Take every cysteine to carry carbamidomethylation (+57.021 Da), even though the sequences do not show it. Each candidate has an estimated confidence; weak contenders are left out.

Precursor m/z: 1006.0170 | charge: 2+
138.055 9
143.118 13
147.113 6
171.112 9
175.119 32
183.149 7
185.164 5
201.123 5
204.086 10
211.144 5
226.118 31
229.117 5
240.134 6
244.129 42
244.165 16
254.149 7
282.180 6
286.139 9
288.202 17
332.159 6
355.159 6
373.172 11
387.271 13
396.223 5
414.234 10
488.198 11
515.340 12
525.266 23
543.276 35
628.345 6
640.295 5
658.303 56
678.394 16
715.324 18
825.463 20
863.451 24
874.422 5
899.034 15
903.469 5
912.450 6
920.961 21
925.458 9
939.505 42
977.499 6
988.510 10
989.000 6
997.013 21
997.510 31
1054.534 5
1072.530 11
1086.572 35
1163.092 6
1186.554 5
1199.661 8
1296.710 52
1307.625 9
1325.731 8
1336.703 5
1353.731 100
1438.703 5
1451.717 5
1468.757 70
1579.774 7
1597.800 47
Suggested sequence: GIDKEDGPLFNFYQVIR (99%)
Mods: none; Formula: C93H139N23O27; Theoretical neutral mass: 2010.0211 Da; Matched intensity: 81%; Bonds covered: 15 of 16; Residues the ladder does not order: Y13-Q14
Peak labels: 1353.731 (y11) | 1468.757 (y12) | 658.303 (b6) | 1296.710 (y10) | 1597.800 (y13) | 244.129 (internal DK) | 939.505 (y7) | 543.276 (b5) | 1086.572 (y8) | 175.119 (y1) | 997.510 (parent-NH3++) | 863.451 (y14++) | 525.266 (b5-H2O) | 997.013 (parent-H2O++) | 920.961 (y15++) | 825.463 (y6) | 715.324 (b7) | 288.202 (y2) | 678.394 (y5) | 143.118 (a2) | 387.271 (y3) | 488.198 (internal DKED) | 373.172 (internal DKE) | 1072.530 (b10) | 414.234 (b4) | 171.112 (b2) | 925.458 (b9) | 286.139 (b3) | 1199.661 (y9) | 183.149 (internal PL-CO) | 977.499 (y16++) | 355.159 (internal DKE-H2O) | 912.450 (y15-NH3++) | 211.144 (internal PL) | 1336.703 (y11-NH3) | 1451.717 (y12-NH3) | 396.223 (b4-H2O) | 640.295 (b6-H2O) | 201.123 (internal ID-CO) | 229.117 (internal ID)

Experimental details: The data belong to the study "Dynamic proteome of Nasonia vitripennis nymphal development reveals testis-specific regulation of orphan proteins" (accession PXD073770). The biological material was derived from Nasonia vitripennis. Cleaved with trypsin. Note that the instrument was Q Exactive HF.